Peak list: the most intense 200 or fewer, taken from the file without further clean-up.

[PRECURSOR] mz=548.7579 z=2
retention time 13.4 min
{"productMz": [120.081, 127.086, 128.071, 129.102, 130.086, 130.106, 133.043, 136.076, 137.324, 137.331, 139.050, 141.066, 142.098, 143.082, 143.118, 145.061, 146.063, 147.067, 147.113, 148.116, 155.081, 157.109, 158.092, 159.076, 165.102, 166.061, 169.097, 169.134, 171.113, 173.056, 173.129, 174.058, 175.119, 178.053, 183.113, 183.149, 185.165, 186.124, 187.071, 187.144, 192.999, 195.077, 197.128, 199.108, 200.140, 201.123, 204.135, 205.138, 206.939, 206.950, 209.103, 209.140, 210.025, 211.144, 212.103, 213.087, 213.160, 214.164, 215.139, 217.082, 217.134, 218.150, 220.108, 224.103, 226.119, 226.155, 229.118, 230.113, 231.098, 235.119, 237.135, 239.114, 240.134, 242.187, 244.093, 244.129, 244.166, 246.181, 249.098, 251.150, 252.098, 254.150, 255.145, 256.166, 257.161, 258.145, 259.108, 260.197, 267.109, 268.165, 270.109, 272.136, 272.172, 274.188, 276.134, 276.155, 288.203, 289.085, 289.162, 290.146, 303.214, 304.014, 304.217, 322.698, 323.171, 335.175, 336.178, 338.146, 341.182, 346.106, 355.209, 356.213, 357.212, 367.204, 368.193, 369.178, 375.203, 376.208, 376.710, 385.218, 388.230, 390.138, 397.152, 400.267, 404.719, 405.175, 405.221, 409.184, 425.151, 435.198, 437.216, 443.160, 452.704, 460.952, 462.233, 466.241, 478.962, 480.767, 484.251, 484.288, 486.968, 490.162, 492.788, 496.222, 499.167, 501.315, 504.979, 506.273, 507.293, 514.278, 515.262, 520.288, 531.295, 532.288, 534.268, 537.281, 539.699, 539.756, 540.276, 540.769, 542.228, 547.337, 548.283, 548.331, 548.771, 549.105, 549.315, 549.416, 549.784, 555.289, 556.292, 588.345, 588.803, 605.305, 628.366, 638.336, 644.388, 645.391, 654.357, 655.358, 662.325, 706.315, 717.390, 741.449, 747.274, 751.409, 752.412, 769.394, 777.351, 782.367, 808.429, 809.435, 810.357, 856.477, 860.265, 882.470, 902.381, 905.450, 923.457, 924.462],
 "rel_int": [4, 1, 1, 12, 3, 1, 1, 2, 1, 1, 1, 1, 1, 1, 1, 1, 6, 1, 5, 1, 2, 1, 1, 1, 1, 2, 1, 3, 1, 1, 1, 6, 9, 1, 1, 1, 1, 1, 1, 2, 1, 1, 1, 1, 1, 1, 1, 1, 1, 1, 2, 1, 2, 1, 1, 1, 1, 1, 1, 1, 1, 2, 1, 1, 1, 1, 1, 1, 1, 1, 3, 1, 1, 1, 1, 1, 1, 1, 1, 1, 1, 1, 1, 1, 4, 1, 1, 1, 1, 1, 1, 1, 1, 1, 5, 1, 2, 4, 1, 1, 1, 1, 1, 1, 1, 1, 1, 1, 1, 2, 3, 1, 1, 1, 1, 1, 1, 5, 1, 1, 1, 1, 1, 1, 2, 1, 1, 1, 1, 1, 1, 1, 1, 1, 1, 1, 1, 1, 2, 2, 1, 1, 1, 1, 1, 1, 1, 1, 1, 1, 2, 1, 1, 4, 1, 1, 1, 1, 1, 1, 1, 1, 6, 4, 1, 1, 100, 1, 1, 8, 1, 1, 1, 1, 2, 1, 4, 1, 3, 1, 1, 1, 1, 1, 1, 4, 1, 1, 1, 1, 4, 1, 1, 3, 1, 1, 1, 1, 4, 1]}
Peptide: [Acetyl]-MDGPVAEHAK - 99%
PTMs: acetylation on the N-terminus
Formula: C46H73N13O16S
Theoretical neutral mass: 1095.5019 Da
Bonds covered: 9 of 9
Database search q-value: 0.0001
Organism: Homo sapiens
Residues the ladder does not order: none
Identified fragments:
* 129.102 = y1-H2O
* 130.086 = y1-NH3
* 130.106 = y1-H2O 13C
* 146.063 = a1
* 147.067 = a1 13C
* 147.113 = y1
* 148.116 = y1 13C
* 174.058 = b1
* 200.140 = y2-H2O
* 201.123 = y2-NH3
* 218.150 = y2
* 254.150 = int(GPV)
* 268.165 = int(PVA)
* 270.109 = int(DGP)
* 289.085 = b2
* 338.146 = int(AEH)
* 346.106 = b3
* 355.209 = y3
* 356.213 = y3 13C
* 367.204 = y7-H2O++
* 369.178 = int(DGPV)
* 376.208 = y7++
* 376.710 = y7++ 13C
* 404.719 = y8++
* 405.221 = y8++ 13C
* 409.184 = int(AEHA)
* 425.151 = b4-H2O
* 437.216 = int(VAEH)
* 443.160 = b4
* 462.233 = y9++
* 466.241 = y4-H2O
* 484.251 = y4
* 534.268 = int(PVAEH)
* 537.281 = y5-H2O
* 539.756 = prec-H2O++
* 542.228 = b5
* 555.289 = y5
* 556.292 = y5 13C
* 605.305 = int(PVAEHA)
* 654.357 = y6
* 655.358 = y6 13C
* 751.409 = y7
* 752.412 = y7 13C
* 808.429 = y8
* 809.435 = y8 13C
* 905.450 = y9-H2O
* 923.457 = y9
* 924.462 = y9 13C

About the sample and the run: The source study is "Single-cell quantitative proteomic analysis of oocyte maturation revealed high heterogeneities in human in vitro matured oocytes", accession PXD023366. Sample organism: Homo sapiens. Single oocytes lysed in RapiGest, reduced with DTT, alkylated with iodoacetamide, digested with trypsin, desalted on StageTips; label-free LC-MS/MS on a Q Exactive HF. Recorded for this sample: material: oocyte (single cell); time: germinal vesicle stage; treatment: none (immature). Proteolytic enzyme: trypsin. Acquired on Q Exactive HF with HCD.